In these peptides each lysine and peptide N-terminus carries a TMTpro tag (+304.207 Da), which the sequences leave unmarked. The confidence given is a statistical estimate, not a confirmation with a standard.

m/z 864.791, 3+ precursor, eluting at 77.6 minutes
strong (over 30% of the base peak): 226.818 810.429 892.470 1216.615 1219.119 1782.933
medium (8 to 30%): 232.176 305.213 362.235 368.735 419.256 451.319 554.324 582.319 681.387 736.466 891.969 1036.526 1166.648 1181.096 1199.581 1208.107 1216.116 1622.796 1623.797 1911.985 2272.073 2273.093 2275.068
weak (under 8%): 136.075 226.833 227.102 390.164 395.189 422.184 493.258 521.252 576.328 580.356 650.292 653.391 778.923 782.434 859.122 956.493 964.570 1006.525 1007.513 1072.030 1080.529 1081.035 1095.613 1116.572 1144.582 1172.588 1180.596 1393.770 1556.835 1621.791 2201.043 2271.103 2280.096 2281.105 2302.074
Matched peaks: 451.319 y1, 580.356 y2, 736.466 y3, 368.735 y3(2+), 964.570 y5, 1095.613 y6, 1166.648 y7, 1393.770 y9, 1556.835 y10, 778.923 y10(2+), 1782.933 y12, 891.969 y12(2+), 1911.985 y13, 956.493 y13(2+), 362.235 b1, 419.256 b2, 582.319 b3, 681.387 b4, 810.429 b5, 1036.526 b7, 1199.581 b8, 554.324 a3, 653.391 a4, 782.434 a5, 859.122 parent-NH3(3+), 227.102 internal EP, 390.164 internal PEY, 136.075 Imm-Y, 305.213 intact tag, 892.470 y12(2+) iso1
Best hit: GGYVEPEYVQAMLDREK
Probability correct: 0.99
Close rivals: nothing close
PTMs: only the fixed ones
Elemental formula: C103[13C]14H184N24[15N]4O35S
Monoisotopic mass: 2591.3551 Da
Matched intensity: 51%
Bond coverage: 13 of 16

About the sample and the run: Proteins were proteolysed with trypsin. Source instrument: Orbitrap Fusion Lumos.